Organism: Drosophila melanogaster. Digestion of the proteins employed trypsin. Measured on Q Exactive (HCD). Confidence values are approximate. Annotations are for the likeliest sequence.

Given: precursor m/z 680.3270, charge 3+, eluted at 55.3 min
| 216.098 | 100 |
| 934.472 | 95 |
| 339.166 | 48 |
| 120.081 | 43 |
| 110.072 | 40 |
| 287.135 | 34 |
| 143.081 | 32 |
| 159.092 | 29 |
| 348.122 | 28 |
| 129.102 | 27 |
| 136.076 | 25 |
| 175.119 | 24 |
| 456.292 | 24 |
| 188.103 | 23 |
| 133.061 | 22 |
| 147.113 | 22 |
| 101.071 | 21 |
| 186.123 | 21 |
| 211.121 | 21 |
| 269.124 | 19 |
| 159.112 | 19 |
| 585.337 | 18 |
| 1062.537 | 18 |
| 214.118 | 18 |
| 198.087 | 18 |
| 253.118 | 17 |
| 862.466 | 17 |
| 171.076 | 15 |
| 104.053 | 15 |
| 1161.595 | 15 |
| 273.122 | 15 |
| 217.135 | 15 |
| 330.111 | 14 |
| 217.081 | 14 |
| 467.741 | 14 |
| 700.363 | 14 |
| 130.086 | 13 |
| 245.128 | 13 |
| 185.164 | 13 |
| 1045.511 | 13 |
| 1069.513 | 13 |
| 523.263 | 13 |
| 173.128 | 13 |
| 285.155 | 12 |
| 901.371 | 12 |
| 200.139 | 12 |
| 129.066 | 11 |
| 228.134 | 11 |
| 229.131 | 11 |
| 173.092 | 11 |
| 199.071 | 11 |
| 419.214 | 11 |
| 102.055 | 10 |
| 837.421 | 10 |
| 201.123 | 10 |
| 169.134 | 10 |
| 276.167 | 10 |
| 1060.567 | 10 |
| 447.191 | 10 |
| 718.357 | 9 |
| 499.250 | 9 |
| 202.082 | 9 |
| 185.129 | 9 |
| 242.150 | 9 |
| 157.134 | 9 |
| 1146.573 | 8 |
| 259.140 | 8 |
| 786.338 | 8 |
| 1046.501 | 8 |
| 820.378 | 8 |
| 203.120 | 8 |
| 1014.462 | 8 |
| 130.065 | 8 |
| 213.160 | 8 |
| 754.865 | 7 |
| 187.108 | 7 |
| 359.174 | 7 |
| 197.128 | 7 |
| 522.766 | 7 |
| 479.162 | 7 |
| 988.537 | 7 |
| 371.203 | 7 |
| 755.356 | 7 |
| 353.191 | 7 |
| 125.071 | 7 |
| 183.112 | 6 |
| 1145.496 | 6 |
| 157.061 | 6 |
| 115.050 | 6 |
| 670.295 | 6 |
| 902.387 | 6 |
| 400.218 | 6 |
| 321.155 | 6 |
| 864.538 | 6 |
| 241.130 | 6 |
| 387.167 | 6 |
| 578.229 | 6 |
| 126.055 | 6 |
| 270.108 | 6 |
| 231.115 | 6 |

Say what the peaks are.
m/z 175.119: y1
m/z 456.292: y4
m/z 585.337: y5
m/z 700.363: y6
m/z 837.421: y7
m/z 419.214: y7++
m/z 934.472: y8
m/z 467.741: y8++
m/z 1062.537: y9
m/z 1161.595: y10
m/z 754.865: y13++
m/z 820.378: y14++
m/z 216.098: b2
m/z 287.135: b3
m/z 400.218: b4
m/z 1045.511: y9-NH3
m/z 522.766: y9-H2O++
m/z 198.087: b2-H2O
m/z 199.071: b2-NH3
m/z 269.124: b3-H2O
m/z 270.108: b3-NH3
m/z 188.103: a2
m/z 259.140: a3
m/z 330.111: internal MSE-H2O
m/z 348.122: internal MSE
m/z 359.174: internal MVQ
m/z 447.191: internal SEMV
m/z 479.162: internal MSEM
m/z 101.071: imm Q
m/z 102.055: imm E
m/z 104.053: imm M
m/z 110.072: imm H

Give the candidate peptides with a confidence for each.
NTAIMSEMVQPHDEPAIR
Assignment confidence: 0.99
Next best: none in contention

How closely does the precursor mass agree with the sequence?
The m/z should be 680.3277 in theory, so the error is -1.0 ppm.

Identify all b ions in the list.
b2, b3 and b4.

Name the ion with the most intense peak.
m/z 216.098: b2, the first 2 residues (NT), charge 1+.

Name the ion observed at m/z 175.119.
m/z 175.119 is y1: the last residue (R), charge 1+.